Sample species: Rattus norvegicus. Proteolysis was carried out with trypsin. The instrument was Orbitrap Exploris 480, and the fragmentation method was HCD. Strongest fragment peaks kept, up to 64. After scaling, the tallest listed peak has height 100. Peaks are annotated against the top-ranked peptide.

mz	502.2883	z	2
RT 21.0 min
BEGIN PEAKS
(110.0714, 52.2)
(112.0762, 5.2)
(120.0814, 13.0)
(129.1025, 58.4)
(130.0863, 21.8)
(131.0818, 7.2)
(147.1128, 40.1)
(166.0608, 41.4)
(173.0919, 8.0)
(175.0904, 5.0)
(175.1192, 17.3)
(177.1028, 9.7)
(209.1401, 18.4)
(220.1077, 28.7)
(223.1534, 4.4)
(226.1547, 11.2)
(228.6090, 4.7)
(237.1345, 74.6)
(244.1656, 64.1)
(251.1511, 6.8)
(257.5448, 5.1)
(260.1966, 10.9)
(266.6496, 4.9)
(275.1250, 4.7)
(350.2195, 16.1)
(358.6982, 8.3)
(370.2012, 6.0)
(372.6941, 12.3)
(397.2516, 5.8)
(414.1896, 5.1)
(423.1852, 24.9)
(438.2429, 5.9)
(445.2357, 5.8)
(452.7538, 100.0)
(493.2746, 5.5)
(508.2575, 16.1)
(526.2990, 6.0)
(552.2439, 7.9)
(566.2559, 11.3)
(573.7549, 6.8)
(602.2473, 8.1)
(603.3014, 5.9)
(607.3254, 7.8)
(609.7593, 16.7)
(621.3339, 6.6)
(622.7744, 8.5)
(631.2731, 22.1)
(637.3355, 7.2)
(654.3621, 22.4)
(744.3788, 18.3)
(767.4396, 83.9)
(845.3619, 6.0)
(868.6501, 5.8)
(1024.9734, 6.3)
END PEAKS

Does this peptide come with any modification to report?
Negative.

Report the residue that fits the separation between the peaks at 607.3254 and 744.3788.
Here the gap is 137.0534, a match for histidine (H) with its residue mass of 137.0589.

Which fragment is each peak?
mz,ion
110.0714,H immonium
129.1025,y1-H2O
130.0863,y1-NH3
147.1128,y1
209.1401,a2
223.1534,int HL-CO
237.1345,b2
251.1511,int HL
260.1966,y2
350.2195,b3
372.6941,b6++
397.2516,y3
452.7538,y7++
526.2990,y4
607.3254,b5
637.3355,y5-NH3
654.3621,y5
744.3788,b6
767.4396,y6

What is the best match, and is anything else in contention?
VHLQEHLK - 0.99

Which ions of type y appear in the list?
y1, y2, y3, y4, y5, y6 and y7.